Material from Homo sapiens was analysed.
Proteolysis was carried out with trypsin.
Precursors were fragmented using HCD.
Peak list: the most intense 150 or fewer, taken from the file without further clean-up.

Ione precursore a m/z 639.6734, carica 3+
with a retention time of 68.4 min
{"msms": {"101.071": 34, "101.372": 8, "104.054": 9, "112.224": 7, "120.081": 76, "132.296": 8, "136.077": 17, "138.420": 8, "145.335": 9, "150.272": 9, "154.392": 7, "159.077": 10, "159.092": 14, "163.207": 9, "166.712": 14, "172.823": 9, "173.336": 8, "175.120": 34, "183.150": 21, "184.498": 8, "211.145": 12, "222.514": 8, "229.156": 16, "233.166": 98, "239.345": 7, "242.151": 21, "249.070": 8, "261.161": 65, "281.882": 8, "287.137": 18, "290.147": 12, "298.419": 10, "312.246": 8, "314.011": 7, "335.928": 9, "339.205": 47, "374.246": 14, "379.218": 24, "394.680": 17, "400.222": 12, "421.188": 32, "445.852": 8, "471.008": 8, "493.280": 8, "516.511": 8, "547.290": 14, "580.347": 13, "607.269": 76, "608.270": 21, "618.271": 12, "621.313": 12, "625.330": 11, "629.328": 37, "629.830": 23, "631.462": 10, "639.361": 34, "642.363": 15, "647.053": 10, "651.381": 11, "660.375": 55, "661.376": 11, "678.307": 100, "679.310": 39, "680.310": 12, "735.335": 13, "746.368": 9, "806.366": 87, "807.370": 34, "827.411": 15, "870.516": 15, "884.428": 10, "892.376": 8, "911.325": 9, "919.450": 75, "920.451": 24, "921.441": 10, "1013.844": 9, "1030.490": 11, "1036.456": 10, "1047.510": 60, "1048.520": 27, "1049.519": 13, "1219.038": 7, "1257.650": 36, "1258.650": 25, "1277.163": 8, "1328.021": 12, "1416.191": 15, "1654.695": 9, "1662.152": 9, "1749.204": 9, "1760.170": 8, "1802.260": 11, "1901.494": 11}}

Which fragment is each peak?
[(175.120, "y1"), (290.147, "y2"), (421.188, "y3"), (607.269, "y4"), (678.307, "y5"), (806.366, "y6"), (919.450, "y7"), (1047.510, "y8"), (1257.650, "y10"), (629.328, "y10^2"), (261.161, "b2"), (374.246, "b3"), (660.375, "b6"), (870.516, "b8"), (394.680, "y6-18^2"), (1030.490, "y8-17"), (642.363, "b6-18"), (233.166, "a2"), (159.077, "internal SA"), (183.150, "internal PL-28"), (211.145, "internal PL"), (242.151, "internal LQ"), (287.137, "internal SAQ"), (339.205, "internal QPL"), (400.222, "internal LSAQ"), (580.347, "internal PLQLQ"), (651.381, "internal PLQLQA"), (101.071, "imm. Q"), (104.054, "imm. M"), (120.081, "imm. F"), (159.092, "imm. W"), (608.270, "y4+i"), (629.830, "y10^2+i"), (661.376, "b6+i"), (679.310, "y5+i"), (680.310, "y5+2i"), (807.370, "y6+i"), (920.451, "y7+i"), (1048.520, "y8+i"), (1049.519, "y8+2i"), (1258.650, "y10+i")]

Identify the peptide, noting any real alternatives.
FLLSAQPLQLQAWMDR (confidence 0.99)

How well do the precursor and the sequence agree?
Calculation gives m/z 639.6732, hence an error of +0.3 ppm.

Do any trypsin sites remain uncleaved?
None.

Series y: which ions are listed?
y1, y2, y3, y4, y5, y6, y7, y8 and y10.